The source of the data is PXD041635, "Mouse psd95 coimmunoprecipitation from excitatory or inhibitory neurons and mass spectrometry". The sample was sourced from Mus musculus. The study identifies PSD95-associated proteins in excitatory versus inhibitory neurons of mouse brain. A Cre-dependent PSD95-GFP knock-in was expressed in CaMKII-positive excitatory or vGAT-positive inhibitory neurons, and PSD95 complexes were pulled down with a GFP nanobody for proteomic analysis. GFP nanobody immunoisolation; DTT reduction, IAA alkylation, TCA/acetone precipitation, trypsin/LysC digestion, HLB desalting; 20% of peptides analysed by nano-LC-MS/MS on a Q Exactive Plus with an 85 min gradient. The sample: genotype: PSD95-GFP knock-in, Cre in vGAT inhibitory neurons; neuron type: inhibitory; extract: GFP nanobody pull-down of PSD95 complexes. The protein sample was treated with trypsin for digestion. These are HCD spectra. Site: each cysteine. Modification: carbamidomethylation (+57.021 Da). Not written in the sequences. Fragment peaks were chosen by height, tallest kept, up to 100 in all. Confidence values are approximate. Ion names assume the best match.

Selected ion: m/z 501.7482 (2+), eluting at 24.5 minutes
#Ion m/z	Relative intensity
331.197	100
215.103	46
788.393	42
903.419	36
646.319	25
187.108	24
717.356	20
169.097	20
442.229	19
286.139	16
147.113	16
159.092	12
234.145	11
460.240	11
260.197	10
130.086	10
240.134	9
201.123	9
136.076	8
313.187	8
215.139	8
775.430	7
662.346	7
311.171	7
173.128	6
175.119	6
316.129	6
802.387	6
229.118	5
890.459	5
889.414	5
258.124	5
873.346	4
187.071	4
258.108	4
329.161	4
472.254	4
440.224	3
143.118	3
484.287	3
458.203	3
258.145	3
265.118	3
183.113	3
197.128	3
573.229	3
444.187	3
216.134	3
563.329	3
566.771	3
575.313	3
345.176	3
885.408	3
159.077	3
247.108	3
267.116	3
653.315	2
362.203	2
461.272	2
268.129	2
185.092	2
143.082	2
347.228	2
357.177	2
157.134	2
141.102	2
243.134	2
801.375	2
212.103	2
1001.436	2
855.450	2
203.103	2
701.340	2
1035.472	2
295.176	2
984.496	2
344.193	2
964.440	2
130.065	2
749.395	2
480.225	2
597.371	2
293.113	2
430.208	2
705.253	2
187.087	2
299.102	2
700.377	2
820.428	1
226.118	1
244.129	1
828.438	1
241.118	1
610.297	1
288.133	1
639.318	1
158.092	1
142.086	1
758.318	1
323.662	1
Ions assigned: 147.113: y1, 234.145: y2, 331.197: y3, 460.240: y4, 646.319: y5, 323.662: y5²⁺, 717.356: y6, 788.393: y7, 903.419: y8, 215.103: b2, 286.139: b3, 357.177: b4, 130.086: y1-NH3, 216.134: y2-H2O, 313.187: y3-H2O, 442.229: y4-H2O, 885.408: y8-H2O, 268.129: b3-H2O, 187.108: a2, 258.145: a3, 143.082: internal AA, 159.077: internal DA-CO, 185.092: internal PS, 187.071: internal DA, 258.108: internal DAA, 258.124: internal AW, 288.133: internal WE-CO, 316.129: internal WE, 329.161: internal AAW, 444.187: internal DAAW, 458.203: internal AAWE, 159.092: imm. W
Sequences that fit: {"VDAAWEPSK": "confident, 99%"}
PTMs: none
Elemental formula: C45H67N11O15
Theoretical neutral mass: 1001.4818 Da
Share of listed intensity explained: 66%
Bond coverage: 8 of 8
Neutral mass: 1001.482 Da
Order taken from the database: none
Probably co-isolated: VKEYEEEIHSLK (3+, m/z 501.93): 260.197: y2, 347.228: y3, 484.287: y4, 597.371: y5, 855.450: y7, 984.496: y8